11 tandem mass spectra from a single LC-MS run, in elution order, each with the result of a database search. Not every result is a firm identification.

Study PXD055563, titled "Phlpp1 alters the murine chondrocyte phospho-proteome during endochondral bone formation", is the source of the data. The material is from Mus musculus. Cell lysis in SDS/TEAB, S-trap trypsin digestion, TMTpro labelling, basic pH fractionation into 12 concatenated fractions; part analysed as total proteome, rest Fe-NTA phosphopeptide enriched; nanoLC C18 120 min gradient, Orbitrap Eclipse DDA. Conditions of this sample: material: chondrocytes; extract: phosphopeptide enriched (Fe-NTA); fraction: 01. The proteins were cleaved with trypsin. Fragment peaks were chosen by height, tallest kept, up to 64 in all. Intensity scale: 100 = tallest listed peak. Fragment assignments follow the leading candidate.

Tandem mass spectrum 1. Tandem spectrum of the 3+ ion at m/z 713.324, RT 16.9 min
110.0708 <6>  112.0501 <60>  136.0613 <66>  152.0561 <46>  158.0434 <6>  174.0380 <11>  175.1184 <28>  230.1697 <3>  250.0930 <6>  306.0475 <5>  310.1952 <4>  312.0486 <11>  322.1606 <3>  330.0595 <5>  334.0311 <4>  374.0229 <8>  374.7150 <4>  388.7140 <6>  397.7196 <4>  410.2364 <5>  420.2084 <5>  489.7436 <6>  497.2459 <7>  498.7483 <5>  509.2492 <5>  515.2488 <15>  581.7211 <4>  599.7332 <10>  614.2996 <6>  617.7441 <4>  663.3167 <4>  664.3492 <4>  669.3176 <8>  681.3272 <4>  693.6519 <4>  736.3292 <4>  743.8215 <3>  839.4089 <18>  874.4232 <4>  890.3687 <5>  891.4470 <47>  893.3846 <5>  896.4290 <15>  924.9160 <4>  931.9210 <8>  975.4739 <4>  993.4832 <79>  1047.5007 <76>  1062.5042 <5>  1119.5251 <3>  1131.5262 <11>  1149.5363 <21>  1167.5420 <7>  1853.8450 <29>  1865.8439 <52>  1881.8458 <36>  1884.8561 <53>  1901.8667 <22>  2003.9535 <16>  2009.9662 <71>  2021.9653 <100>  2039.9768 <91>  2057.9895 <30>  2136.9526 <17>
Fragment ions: 110.0708 is immonium H | 175.1184 is y1 | 388.7140 is b4++ | 420.2084 is y7++ | 489.7436 is b6++ | 497.2459 is y9++ | 614.2996 is y5 | 839.4089 is y7 | 874.4232 is b5-NH3 | 891.4470 is b5 | 896.4290 is y8 | 975.4739 is y9-H2O | 993.4832 is y9 | 1047.5007 is b7-H3PO4 | 1062.5042 is y10-H3PO4 | 1149.5363 is y11-H3PO4
Best match: [TMTpro]-GREEDSS[Phospho]PGPQSQSHR [99%]

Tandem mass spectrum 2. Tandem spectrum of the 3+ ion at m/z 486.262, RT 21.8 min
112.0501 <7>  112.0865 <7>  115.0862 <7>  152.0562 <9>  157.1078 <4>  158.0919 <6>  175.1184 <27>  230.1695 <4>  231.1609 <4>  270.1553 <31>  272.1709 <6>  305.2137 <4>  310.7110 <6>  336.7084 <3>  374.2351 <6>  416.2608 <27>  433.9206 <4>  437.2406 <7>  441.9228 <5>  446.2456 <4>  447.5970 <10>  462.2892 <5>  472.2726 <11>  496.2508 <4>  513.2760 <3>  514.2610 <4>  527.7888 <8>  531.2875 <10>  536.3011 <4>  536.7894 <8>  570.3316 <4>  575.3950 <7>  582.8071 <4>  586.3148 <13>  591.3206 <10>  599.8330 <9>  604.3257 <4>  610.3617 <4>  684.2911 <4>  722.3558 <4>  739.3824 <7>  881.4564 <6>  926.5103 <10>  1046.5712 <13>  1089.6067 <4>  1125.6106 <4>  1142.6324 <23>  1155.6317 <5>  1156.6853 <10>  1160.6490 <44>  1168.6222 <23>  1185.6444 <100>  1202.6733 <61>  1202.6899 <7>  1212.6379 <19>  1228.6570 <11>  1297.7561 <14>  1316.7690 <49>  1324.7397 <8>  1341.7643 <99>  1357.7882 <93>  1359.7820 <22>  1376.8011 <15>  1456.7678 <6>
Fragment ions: 112.0865 is immonium R-NH3 | 157.1078 is y1-H2O | 158.0919 is y1-NH3 | 175.1184 is y1 | 231.1609 is b1++ | 305.2137 is whole tag | 336.7084 is b4-H3PO4++ | 416.2608 is y3 | 472.2726 is b6-H3PO4++ | 513.2760 is y4-H2O | 514.2610 is y4-NH3 | 531.2875 is y4 | 536.3011 is b7-H3PO4++ | 575.3950 is a3 | 1456.7678 is precursor
Best match: [TMTpro]-RAAS[Phospho]RDQLR [90%]

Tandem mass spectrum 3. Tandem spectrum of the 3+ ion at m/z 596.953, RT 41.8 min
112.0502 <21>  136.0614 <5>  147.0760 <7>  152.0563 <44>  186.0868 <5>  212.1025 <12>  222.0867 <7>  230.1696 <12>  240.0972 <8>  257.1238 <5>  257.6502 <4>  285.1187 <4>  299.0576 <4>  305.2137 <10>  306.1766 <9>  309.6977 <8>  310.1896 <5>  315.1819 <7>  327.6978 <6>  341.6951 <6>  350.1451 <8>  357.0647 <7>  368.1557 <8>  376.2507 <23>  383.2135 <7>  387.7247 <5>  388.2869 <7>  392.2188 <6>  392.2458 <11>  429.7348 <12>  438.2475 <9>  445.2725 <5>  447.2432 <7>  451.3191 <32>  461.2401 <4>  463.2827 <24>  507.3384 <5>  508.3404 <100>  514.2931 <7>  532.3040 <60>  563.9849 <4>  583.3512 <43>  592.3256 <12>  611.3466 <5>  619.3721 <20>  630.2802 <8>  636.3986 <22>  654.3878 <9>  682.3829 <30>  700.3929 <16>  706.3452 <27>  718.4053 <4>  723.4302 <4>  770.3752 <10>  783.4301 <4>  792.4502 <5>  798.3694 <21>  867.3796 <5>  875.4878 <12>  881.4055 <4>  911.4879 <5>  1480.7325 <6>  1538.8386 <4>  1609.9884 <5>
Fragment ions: 186.0868 is int QG | 305.2137 is whole tag | 310.1896 is y3-NH3++ | 376.2507 is b1 | 445.2725 is b2-H2O | 451.3191 is y1 | 463.2827 is b2 | 508.3404 is y2 | 532.3040 is b3-H3PO4 | 619.3721 is y3-NH3 | 630.2802 is b3 | 636.3986 is y3 | 700.3929 is b5-H3PO4 | 723.4302 is y4 | 770.3752 is a5 | 792.4502 is y5-H3PO4 | 798.3694 is b5 | 881.4055 is b6-H2O
Best match: [TMTpro]-ASS[Phospho]PATS[Phospho]SQGK[TMTpro] [75%] / [TMTpro]-ASS[Phospho]PAT[Phospho]SSQGK[TMTpro] [20%] / [TMTpro]-ASS[Phospho]PATSS[Phospho]QGK[TMTpro] [5%]
Positional isomers that this scan does not fully resolve.

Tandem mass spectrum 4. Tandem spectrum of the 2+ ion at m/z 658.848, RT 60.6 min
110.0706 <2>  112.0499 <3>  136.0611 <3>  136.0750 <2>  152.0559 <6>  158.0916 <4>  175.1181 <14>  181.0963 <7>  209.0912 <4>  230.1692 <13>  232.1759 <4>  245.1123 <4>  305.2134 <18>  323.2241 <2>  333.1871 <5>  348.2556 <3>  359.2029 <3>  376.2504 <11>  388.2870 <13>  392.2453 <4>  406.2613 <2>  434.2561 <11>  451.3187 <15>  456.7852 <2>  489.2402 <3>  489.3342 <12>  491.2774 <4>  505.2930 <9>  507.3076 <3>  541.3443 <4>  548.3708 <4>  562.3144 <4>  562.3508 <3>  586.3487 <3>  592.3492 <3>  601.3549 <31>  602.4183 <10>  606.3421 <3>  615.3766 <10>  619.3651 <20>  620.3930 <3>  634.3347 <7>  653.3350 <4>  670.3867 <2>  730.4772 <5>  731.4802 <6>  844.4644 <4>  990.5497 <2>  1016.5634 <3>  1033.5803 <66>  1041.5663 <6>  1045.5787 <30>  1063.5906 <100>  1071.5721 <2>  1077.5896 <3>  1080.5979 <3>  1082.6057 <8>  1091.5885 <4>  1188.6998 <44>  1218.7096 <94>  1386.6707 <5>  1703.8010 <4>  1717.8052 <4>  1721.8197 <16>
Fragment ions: 158.0916 is y1-NH3 | 175.1181 is y1 | 305.2134 is whole tag | 333.1871 is y3 | 348.2556 is a1 | 376.2504 is b1 | 489.2402 is y5-H3PO4 | 489.3342 is b2 | 602.4183 is b3 | 730.4772 is b4
Best match: [TMTpro]-ALLQSS[Phospho]ASR [50%] / [TMTpro]-ALLQS[Phospho]SASR [40%]
Positional isomers that this scan does not fully resolve.

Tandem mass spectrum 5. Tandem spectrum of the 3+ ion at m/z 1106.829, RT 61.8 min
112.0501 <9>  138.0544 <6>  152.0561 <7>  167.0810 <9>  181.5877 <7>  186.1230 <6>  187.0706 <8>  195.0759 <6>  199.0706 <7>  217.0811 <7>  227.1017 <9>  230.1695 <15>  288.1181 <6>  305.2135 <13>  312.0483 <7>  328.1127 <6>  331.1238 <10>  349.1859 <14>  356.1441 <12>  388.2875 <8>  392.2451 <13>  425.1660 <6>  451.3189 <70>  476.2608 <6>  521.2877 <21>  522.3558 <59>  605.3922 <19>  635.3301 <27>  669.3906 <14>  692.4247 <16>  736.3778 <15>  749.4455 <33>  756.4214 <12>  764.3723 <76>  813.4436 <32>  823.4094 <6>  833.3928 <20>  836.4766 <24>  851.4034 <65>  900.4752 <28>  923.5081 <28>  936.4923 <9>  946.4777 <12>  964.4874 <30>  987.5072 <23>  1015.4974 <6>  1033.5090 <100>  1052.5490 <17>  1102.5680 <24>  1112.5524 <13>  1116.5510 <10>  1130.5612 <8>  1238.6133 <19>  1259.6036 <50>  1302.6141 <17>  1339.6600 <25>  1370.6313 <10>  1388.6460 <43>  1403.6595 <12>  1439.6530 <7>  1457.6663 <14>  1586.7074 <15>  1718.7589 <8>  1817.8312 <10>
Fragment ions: 187.0706 is int GE | 199.0706 is int ES-H2O | 217.0811 is int ES | 227.1017 is int PE | 288.1181 is int TGE | 305.2135 is whole tag | 331.1238 is int NES | 356.1441 is int PEE | 392.2451 is b1 | 451.3189 is y1 | 521.2877 is b2 | 522.3558 is y2 | 605.3922 is y3-CH4SO | 635.3301 is b3 | 669.3906 is y3 | 692.4247 is y4-CH4SO | 736.3778 is a4 | 749.4455 is y5-CH4SO | 756.4214 is y4 | 764.3723 is b4 | 813.4436 is y5 | 823.4094 is a5 | 833.3928 is b5-H2O | 836.4766 is y6-CH4SO | 851.4034 is b5 | 900.4752 is y6 | 923.5081 is y7-CH4SO | 936.4923 is a6 | 946.4777 is b6-H2O | 964.4874 is b6 | 987.5072 is y7 | 1033.5090 is b7-H3PO4 | 1052.5490 is y8-CH4SO | 1116.5510 is y8 | 1130.5612 is b8-H3PO4 | 1238.6133 is y10-CH4SO | 1259.6036 is b9-H3PO4 | 1302.6141 is y10 | 1339.6600 is y11-CH4SO | 1388.6460 is b10-H3PO4 | 1403.6595 is y11 | 1718.7589 is b13-H3PO4 | 1817.8312 is b14-H3PO4
Best match: [TMTpro]-SENESLS[Phospho]PEESENVTGEESSGSM[Oxidation]AK[TMTpro] [99%]

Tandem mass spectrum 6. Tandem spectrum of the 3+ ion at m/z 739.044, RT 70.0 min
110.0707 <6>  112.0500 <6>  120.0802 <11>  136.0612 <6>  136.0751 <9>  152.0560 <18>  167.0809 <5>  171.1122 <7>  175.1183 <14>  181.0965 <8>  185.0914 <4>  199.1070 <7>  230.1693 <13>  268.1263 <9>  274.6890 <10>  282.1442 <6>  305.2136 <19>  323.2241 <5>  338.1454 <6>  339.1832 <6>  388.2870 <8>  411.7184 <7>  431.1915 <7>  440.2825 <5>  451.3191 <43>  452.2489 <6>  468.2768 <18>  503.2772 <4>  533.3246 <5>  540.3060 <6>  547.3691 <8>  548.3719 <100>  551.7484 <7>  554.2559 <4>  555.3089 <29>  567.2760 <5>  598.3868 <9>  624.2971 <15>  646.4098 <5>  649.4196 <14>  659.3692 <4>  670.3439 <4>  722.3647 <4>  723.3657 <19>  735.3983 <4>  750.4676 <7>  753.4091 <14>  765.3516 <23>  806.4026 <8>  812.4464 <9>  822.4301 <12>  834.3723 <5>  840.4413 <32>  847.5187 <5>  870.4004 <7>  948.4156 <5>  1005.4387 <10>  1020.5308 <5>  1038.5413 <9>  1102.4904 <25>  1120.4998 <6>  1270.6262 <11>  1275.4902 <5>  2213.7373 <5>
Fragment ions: 136.0751 is immonium Y | 167.0809 is int SP-H2O | 171.1122 is int PT-CO | 181.0965 is int PT-H2O | 185.0914 is int SP | 199.1070 is int PT | 274.6890 is y2++ | 305.2136 is whole tag | 440.2825 is a1 | 451.3191 is y1 | 468.2768 is b1 | 540.3060 is y7-H3PO4++ | 548.3719 is y2 | 555.3089 is b2 | 649.4196 is y3 | 735.3983 is b4-H2O | 750.4676 is y4 | 753.4091 is b4 | 812.4464 is a5 | 822.4301 is b5-H2O | 840.4413 is b5 | 847.5187 is y5 | 1020.5308 is b7-H2O | 1038.5413 is b7 | 1270.6262 is b9-H3PO4
Best match: [TMTpro]-YSPTSPTYS[Phospho]PTTPK[TMTpro] [98%]

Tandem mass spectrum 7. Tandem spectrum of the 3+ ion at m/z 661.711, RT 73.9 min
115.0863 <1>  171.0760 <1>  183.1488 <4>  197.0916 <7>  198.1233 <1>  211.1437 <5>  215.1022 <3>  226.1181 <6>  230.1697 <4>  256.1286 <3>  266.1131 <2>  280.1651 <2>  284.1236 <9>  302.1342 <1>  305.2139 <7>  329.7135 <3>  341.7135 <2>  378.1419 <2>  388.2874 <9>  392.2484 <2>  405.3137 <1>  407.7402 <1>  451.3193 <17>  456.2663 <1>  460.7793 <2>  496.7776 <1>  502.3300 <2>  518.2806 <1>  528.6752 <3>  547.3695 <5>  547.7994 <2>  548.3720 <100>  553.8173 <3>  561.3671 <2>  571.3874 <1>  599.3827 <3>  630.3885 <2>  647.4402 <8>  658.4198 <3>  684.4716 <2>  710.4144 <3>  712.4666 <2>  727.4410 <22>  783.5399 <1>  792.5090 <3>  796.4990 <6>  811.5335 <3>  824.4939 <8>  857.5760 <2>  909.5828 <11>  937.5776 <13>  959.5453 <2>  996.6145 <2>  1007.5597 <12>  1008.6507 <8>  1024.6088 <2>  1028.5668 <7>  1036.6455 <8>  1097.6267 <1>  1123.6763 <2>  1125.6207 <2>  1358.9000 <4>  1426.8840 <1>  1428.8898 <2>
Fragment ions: 183.1488 is int PL-CO | 197.0916 is b2-H2O | 198.1233 is int PQ-CO | 211.1437 is int PL | 215.1022 is b2 | 226.1181 is int PQ | 284.1236 is b3-H2O | 302.1342 is b3 | 305.2139 is whole tag | 378.1419 is int S[Phospho]PL | 451.3193 is y1 | 548.3720 is y2 | 561.3671 is int QK[TMTpro] | 647.4402 is y3 | 658.4198 is int PQK[TMTpro] | 792.5090 is y9-H3PO4++ | 857.5760 is y5 | 959.5453 is b6 | 1028.5668 is b7-H3PO4 | 1125.6207 is b8-H3PO4 | 1358.9000 is y7-H3PO4
Best match: [Acetyl]-ATSPQK[TMTpro]S[Phospho]PLVPK[TMTpro] [99%]

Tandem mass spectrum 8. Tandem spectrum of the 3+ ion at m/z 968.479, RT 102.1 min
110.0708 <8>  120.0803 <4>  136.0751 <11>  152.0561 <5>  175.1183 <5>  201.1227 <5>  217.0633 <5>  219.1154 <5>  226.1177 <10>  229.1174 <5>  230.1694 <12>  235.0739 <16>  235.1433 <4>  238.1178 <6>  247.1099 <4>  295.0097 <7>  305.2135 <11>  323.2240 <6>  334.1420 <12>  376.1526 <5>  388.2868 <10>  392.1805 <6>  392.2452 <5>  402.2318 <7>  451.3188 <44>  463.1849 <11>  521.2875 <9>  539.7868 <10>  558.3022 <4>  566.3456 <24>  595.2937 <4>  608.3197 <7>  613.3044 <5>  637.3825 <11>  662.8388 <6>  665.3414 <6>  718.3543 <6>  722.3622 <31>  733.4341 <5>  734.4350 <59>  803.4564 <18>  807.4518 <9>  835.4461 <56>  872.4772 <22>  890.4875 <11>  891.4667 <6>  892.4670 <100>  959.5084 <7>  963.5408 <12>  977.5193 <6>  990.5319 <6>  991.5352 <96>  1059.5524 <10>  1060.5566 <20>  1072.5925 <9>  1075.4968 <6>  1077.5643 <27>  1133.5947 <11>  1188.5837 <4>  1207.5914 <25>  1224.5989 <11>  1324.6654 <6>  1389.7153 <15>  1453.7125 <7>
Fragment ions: 136.0751 is immonium Y | 201.1227 is int LS | 217.0633 is int SM[Oxidation]-H2O | 219.1154 is int M[Oxidation]V-CO | 229.1174 is int VE | 235.0739 is int SM[Oxidation] | 247.1099 is int M[Oxidation]V | 305.2135 is whole tag | 334.1420 is int VSM[Oxidation] | 376.1526 is int M[Oxidation]VE | 392.1805 is int VEY | 392.2452 is b1 | 402.2318 is y5-H3PO4++ | 451.3188 is y1 | 463.1849 is int SM[Oxidation]VE | 521.2875 is b2 | 566.3456 is y2 | 608.3197 is b3 | 637.3825 is y3 | 665.3414 is b4 | 722.3622 is b5 | 734.4350 is y4 | 803.4564 is y5-H3PO4 | 807.4518 is a6 | 835.4461 is b6 | 890.4875 is y6-H3PO4 | 892.4670 is b7 | 963.5408 is a8 | 977.5193 is y7-H3PO4 | 991.5352 is b8 | 1060.5566 is b9-H2O | 1075.4968 is y7 | 1188.5837 is y8 | 1207.5914 is b10-H2O | 1324.6654 is b11 | 1389.7153 is b12-CH4SO | 1453.7125 is b12
Best match: [TMTpro]-SESGGLGVSM[Oxidation]VEYVLSSS[Phospho]PADK[TMTpro] [98%]

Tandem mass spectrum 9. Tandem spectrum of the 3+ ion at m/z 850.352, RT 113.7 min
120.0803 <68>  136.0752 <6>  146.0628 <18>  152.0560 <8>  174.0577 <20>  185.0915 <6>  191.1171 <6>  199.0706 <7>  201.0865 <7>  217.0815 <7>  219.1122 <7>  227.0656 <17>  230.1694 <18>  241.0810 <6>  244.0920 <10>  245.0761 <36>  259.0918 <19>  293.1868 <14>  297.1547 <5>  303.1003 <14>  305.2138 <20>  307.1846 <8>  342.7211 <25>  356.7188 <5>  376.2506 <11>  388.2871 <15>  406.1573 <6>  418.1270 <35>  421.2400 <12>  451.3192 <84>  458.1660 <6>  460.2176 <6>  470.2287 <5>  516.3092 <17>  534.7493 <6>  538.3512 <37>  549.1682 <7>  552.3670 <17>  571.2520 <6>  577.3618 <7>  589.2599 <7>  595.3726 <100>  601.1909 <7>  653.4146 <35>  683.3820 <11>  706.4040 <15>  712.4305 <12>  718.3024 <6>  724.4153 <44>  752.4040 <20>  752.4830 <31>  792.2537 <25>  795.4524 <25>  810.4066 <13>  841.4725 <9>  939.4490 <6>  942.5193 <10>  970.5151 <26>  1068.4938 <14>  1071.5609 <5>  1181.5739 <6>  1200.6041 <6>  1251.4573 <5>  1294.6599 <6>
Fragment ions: 120.0803 is immonium F | 136.0752 is immonium Y | 146.0628 is a1 | 174.0577 is b1 | 191.1171 is int FA-CO | 201.0865 is int AE | 217.0815 is int ED-CO | 219.1122 is int FA | 227.0656 is int ED-H2O | 241.0810 is int EE-H2O | 244.0920 is int NE | 245.0761 is int ED | 259.0918 is int EE | 303.1003 is b2 | 305.2138 is whole tag | 406.1573 is int EEF | 418.1270 is b3 | 451.3192 is y1 | 538.3512 is y2 | 549.1682 is b4 | 577.3618 is y3-H2O | 595.3726 is y3 | 706.4040 is y4-H2O | 724.4153 is y4 | 792.2537 is b6 | 795.4524 is y5 | 942.5193 is y6 | 1071.5609 is y7 | 1200.6041 is y8 | 1251.4573 is b10-H3PO4
Best match: [Acetyl]-MEDMNEYS[Phospho]NIEEFAEGSK[TMTpro] [95%]

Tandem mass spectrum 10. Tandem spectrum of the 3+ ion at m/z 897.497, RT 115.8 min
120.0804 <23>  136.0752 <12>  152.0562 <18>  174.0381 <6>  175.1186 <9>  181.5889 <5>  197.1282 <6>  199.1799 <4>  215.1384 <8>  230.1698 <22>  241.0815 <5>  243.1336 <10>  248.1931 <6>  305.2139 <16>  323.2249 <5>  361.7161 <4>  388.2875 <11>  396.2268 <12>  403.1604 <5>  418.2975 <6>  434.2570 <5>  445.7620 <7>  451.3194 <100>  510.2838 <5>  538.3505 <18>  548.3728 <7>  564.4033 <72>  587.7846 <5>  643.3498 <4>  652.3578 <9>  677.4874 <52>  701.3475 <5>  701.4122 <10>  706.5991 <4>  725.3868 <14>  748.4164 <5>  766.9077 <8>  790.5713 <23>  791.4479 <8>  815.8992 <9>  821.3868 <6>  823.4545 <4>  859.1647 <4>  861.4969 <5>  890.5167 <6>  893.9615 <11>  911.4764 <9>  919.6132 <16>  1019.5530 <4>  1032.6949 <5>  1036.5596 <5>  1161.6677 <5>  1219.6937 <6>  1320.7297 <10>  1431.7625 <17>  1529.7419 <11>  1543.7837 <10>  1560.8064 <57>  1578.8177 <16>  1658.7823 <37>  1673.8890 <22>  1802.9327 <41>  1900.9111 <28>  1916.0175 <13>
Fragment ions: 120.0804 is immonium F | 215.1384 is int EI-CO | 243.1336 is int EI | 305.2139 is whole tag | 361.7161 is b3++ | 396.2268 is b4-H3PO4++ | 445.7620 is b5-H3PO4++ | 451.3194 is y1 | 510.2838 is b6-H3PO4++ | 564.4033 is y2 | 587.7846 is b7++ | 652.3578 is b9-H3PO4++ | 677.4874 is y3 | 701.3475 is b9++ | 790.5713 is y4 | 791.4479 is b4-H3PO4 | 821.3868 is b11-NH3++ | 890.5167 is b5-H3PO4 | 919.6132 is y5 | 1019.5530 is b6-H3PO4 | 1032.6949 is y6 | 1431.7625 is b10-H3PO4 | 1529.7419 is b10 | 1560.8064 is b11-H3PO4 | 1658.7823 is b11 | 1673.8890 is b12-H3PO4 | 1802.9327 is b13-H3PO4 | 1900.9111 is b13 | 1916.0175 is b14-H3PO4
Best match: [TMTpro]-FRNS[Phospho]VEGLNQEIEIIIK[TMTpro] [99%]

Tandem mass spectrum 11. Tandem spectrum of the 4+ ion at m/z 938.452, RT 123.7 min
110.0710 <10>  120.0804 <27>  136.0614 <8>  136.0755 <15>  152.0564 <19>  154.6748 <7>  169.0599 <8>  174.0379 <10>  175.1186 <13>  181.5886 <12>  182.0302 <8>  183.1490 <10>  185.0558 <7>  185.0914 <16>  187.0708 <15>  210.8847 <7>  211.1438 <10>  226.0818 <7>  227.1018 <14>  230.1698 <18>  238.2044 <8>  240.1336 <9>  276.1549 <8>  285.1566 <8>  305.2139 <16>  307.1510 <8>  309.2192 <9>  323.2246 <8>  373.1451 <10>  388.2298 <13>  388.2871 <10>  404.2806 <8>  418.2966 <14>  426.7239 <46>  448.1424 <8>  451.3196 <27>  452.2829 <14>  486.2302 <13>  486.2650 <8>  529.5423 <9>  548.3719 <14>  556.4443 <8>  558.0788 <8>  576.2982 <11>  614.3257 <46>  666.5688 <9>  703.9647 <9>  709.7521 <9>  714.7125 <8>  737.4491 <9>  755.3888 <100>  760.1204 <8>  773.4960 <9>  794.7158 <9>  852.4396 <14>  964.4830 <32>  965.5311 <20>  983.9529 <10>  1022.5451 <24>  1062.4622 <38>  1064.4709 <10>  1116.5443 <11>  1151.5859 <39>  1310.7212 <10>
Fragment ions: 120.0804 is immonium F | 175.1186 is y1 | 285.1566 is int GNL | 305.2139 is whole tag | 373.1451 is int NSGN | 388.2298 is y3 | 452.2829 is b1 | 614.3257 is y5 | 755.3888 is b4 | 852.4396 is b5 | 964.4830 is y9-H3PO4 | 965.5311 is b6 | 1022.5451 is b7 | 1062.4622 is y9 | 1151.5859 is b8
Best match: [TMTpro]-FTSDPIGEVLVNSGNLSSSVIST[Phospho]PPSS[Phospho]PEVNR [40%] / [TMTpro]-FTSDPIGEVLVNSGNLSSSVIS[Phospho]TPPSS[Phospho]PEVNR [15%] / [TMTpro]-FTSDPIGEVLVNSGNLSSSVIST[Phospho]PPS[Phospho]SPEVNR [10%]
Positional isomers that this scan does not fully resolve.